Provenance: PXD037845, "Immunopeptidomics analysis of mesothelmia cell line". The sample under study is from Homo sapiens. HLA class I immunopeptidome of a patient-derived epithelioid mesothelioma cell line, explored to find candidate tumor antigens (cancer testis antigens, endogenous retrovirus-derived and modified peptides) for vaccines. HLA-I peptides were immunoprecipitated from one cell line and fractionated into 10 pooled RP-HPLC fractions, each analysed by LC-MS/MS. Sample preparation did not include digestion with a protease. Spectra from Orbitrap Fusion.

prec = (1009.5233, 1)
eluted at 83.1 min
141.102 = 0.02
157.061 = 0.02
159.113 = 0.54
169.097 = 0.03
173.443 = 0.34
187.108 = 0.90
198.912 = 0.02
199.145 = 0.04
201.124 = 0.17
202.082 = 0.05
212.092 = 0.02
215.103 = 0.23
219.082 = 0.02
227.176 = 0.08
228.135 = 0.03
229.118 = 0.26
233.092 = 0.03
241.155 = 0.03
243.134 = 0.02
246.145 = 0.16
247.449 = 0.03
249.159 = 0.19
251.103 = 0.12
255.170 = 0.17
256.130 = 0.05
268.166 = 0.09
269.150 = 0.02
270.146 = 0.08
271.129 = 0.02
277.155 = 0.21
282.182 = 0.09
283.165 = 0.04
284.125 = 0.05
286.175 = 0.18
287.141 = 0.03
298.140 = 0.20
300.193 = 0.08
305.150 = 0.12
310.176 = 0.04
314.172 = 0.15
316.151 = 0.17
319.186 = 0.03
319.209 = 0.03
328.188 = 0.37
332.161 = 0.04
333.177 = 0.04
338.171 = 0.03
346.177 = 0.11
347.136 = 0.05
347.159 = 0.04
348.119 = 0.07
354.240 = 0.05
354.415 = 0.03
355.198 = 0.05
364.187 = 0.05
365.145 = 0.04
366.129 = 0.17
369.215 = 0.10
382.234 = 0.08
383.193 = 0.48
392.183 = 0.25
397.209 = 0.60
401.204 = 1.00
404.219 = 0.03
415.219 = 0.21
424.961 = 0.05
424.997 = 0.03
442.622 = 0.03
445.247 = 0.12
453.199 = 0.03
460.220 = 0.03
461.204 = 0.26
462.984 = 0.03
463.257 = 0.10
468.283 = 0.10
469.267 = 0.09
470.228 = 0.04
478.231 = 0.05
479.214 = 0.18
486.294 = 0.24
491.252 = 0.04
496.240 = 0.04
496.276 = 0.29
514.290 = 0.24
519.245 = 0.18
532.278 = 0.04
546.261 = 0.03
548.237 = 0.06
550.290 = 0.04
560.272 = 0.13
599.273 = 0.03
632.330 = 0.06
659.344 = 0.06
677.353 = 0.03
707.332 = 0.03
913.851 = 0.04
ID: SVVDLYSNL
Match confidence: secure
Other possibilities: -
Modifications: none | Error: +3.2 ppm | Observed mass: 1008.516 Da | Stretches of unproven order: S1-V2, N8-L9
Identified fragments:
401.204 b4
187.108 b2
159.113 a2
383.193 b4-H2O
328.188 int(VDL)
496.276 b5-H2O
392.183 int(DLY)
486.294 a5
514.290 b5
479.214 y4-NH3
286.175 b3
246.145 y2
314.172 int(VVD)
346.177 int(LYS-H2O)
659.344 b6-H2O
364.187 int(LYS)
347.136 int(YSN-H2O)
478.231 y4-H2O
491.252 int(VDLY)
333.177 y3
496.240 y4
365.145 int(YSN)
677.353 b6
707.332 y6-NH3
228.135 y2-H2O